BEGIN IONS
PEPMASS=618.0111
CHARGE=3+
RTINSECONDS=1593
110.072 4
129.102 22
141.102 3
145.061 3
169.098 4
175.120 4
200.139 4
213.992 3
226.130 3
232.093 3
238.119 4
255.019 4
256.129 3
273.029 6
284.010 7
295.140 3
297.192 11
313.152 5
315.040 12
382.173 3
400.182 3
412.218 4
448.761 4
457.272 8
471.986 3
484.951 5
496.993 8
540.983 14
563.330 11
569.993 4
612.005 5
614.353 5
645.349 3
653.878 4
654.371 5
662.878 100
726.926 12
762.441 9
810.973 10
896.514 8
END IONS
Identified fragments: 175.120 -> y1 | 563.330 -> y5 | 457.272 -> y8 2+ | 614.353 -> y11 2+ | 662.878 -> y12 2+ | 726.926 -> y13 2+ | 762.441 -> y14 2+ | 810.973 -> y15 2+ | 540.983 -> y15 3+ | 569.993 -> y16 3+ | 145.061 -> b2 | 232.093 -> b3 | 400.182 -> b5 | 645.349 -> b13 2+ | 896.514 -> y8-NH3 | 448.761 -> y8-NH3 2+ | 653.878 -> y12-H2O 2+ | 654.371 -> y12-NH3 2+ | 382.173 -> b5-H2O | 256.129 -> b6-NH3 2+ | 612.005 -> precursor-H2O 3+ | 141.102 -> int. PA-CO | 169.098 -> int. PA | 200.139 -> int. AK | 295.140 -> int. PSQ-H2O | 297.192 -> int. PAK | 313.152 -> int. PSQ | 412.218 -> int. PSQV
Proposed sequence: SGSPAKPSQVPPRPPPPR
Probability correct: 99%
Modifications: none
Monoisotopic mass: 1851.0115 Da
Mass error: -0.0 ppm
Precursor neutral mass: 1851.011 Da
Residues whose order the peaks leave open: S1-G2, S8-V10, P11-R13

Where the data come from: Sampled organism(s): Homo sapiens. The peptide ions were fragmented by HCD.